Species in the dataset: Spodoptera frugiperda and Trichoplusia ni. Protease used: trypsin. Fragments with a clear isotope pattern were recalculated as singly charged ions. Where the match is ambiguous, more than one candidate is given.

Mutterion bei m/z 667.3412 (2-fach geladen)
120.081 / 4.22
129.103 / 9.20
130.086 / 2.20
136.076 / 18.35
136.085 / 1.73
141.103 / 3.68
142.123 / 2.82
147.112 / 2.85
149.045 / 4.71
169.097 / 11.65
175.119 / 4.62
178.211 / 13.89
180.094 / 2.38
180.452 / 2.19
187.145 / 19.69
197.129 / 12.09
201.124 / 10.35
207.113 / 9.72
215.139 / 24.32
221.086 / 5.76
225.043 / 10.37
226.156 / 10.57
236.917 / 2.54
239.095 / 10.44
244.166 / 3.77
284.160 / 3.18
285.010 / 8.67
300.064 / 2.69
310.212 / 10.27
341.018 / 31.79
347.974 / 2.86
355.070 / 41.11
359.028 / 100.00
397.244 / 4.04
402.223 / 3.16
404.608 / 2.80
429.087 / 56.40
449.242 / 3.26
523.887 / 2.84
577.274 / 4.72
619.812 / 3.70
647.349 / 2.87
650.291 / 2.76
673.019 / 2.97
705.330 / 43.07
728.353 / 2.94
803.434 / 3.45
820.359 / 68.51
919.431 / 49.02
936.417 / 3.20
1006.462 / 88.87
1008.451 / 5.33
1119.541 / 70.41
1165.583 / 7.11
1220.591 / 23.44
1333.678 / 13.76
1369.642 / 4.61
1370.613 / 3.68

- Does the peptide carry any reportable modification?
  No modifications to list.

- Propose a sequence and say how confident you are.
  ITLSVDGAEWSR
P(correct): 99%

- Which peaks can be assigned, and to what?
  175.12 (y1), 187.15 (a2), 197.13 (b2-H2O), 201.12 (int LS), 215.14 (b2), 310.21 (b3-H2O), 397.24 (b4-H2O), 577.27 (y4), 705.33 (y6), 820.36 (y7), 919.43 (y8), 1006.46 (y9), 1119.54 (y10), 1220.59 (y11), 1333.68 (precursor)

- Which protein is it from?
  Uncharacterized protein LOC113498223 (LOC113498223, A0A7E5W0X5, Trichoplusia ni), residues 1461 to 1472.

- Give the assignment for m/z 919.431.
  The ion observed at m/z 919.431 is y8. It represents the last 8 residues (VDGAEWSR), charge 1+.

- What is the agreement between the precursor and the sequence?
  A theoretical m/z of 667.3410 puts the error at +0.4 ppm.

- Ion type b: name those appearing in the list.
  b2.